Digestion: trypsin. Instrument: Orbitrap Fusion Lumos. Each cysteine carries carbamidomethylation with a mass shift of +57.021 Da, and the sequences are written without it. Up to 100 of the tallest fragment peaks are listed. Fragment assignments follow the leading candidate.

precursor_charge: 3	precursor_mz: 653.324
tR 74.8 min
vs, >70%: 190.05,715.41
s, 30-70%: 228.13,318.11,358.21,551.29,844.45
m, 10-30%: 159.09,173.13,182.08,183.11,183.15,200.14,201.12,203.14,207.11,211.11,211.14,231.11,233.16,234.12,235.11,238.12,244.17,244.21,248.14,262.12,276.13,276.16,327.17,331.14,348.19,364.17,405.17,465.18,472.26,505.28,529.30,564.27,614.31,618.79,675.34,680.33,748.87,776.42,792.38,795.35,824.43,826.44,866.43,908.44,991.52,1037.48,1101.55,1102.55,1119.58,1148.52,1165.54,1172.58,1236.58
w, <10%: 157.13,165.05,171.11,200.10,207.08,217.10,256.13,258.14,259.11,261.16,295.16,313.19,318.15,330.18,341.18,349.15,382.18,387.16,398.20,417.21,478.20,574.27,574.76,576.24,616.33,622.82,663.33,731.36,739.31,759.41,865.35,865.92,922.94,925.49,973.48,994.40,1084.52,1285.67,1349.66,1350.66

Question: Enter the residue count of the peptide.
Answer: Peptide length = 16 residues.

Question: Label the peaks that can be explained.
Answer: 276.16 y2 +EK, 680.33 y5 +M[+15.9949]KE, 795.35 y6 +D, 908.44 y7 +L, 1037.48 y8 +E, 1165.54 y9 +Q, 1236.58 y10 +A, 618.79 y10^2, 1349.66 y11 +L, 675.34 y11^2, 748.87 y12^2 +F, 792.38 y13^2 +S, 865.92 y14^2 +F, 922.94 y15^2 +N, 228.13 b2 +IN, 258.14 y2-H2O, 616.33 y5-CH4SO, 731.36 y6-CH4SO, 973.48 y8-CH4SO, 1148.52 y9-NH3, 574.27 y9-H2O^2, 574.76 y9-NH3^2, 1172.58 y10-CH4SO, 1285.67 y11-CH4SO, 211.11 b2-NH3, 200.14 a2, 313.19 internal LAQ, 330.18 internal SFL-H2O, 331.14 internal NFS-H2O, 348.19 internal SFL, 349.15 internal NFS, 364.17 internal FSF-H2O, 382.18 internal FSF, 1350.66 y11+i

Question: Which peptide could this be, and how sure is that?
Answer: INFSFLAQELDM[+15.9949]KEEK (confidence 0.99)